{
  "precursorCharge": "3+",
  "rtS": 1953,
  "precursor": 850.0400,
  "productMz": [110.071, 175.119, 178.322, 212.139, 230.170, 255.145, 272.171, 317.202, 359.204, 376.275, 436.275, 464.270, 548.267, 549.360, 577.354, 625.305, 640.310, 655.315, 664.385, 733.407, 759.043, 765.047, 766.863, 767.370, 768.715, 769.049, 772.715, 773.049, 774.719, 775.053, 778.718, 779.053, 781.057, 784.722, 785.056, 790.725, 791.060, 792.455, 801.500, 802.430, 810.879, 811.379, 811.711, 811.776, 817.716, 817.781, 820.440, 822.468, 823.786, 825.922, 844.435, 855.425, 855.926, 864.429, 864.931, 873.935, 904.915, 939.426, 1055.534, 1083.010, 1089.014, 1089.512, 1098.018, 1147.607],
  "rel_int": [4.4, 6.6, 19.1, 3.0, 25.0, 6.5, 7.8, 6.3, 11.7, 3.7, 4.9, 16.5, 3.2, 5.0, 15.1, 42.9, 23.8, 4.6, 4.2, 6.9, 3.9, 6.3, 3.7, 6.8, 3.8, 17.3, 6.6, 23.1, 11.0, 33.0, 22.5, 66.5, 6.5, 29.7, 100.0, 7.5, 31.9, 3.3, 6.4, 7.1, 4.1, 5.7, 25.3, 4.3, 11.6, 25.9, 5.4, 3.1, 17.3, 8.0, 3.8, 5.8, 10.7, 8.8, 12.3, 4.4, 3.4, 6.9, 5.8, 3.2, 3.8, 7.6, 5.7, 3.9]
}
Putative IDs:
1) [TMT6plex]-SFISSS[Phospho]PSS[Phospho]PSRAQDHESPR 50%
2) [TMT6plex]-SFISS[Phospho]SPSS[Phospho]PSRAQDHESPR 25%
3) [TMT6plex]-SFISSS[Phospho]PS[Phospho]SPSRAQDHESPR 10%
4) [TMT6plex]-SFISS[Phospho]SPS[Phospho]SPSRAQDHESPR 5%
The peaks do not settle the modification site.
Neutral mass: 2547.098 Da
Peak identities (best match): y1 = 175.119, y2 = 272.171, y3 = 359.204, y5 = 625.305, y8 = 939.426, y9++ = 548.267, y11++ = 640.310, b1 = 317.202, b2 = 464.270, b3 = 577.354, b4 = 664.385, y2-NH3 = 255.145, y14-H3PO4++ = 766.863, b5-H2O = 733.407, b6-H3PO4 = 820.440, a2 = 436.275, a3 = 549.360, int. PSRAQD = 655.315, imm. H = 110.071, cleaved tag = 230.170, y14-H3PO4++ 13C = 767.370

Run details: Sample organism: Mus musculus. Conditions of this sample: strain: C57BL/6J; material: quadriceps muscle; extract: TiO2 phosphopeptide enrichment (acetyl-lysine flow-through); sex: female; mixed groups: young, aged, aged + Corylin, pooled reference. The enzyme used for digestion was trypsin. These spectra were measured on Orbitrap Fusion Lumos.